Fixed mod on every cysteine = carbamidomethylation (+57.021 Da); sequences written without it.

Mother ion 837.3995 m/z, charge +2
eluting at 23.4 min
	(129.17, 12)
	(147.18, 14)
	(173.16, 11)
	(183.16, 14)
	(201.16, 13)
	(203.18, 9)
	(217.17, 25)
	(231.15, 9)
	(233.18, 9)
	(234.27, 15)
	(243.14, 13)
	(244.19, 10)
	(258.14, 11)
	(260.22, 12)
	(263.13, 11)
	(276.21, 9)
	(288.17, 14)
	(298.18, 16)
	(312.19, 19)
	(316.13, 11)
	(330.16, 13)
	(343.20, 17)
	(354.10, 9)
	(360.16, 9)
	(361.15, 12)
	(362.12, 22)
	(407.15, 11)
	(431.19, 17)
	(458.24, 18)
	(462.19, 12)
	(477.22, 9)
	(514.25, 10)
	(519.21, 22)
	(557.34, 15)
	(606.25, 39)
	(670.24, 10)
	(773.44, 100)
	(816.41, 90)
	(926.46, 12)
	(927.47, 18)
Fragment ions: 147.18: y1; 276.21: y2; 462.19: y4; 519.21: y5; 606.25: y6; 816.41: y8; 201.16: b2; 330.16: b3; 129.17: y1-H2O; 258.14: y2-H2O; 926.46: y9-H2O; 183.16: b2-H2O; 312.19: b3-H2O; 173.16: a2; 927.47: y9-NH3 or a9
Proposed sequence: LSEASNQQPLSGGEEK
Estimated probability: 99%
Close rivals: n/a
Molecular formula: C68H112N20O29
Calculated mass: 1672.7904 Da
Mass error: -3.6 ppm
Cleavages seen: 8 of 15
Species: Homo sapiens
Measured neutral mass: 1672.784 Da

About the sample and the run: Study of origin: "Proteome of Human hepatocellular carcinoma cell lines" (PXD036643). This sample is of Homo sapiens origin. Experimental condition: run type: fraction series; strain: HCCLM3; material: cultured cells; health: hepatocellular carcinoma; medium: DMEM with 10% fetal bovine serum; extract: whole-cell lysate tryptic peptides, high-pH reversed-phase fractionated; fraction: 1. The digesting enzyme was trypsin. Spectra were recorded on Q Exactive HF using HCD fragmentation. Fragment tolerance: 0.5 m/z.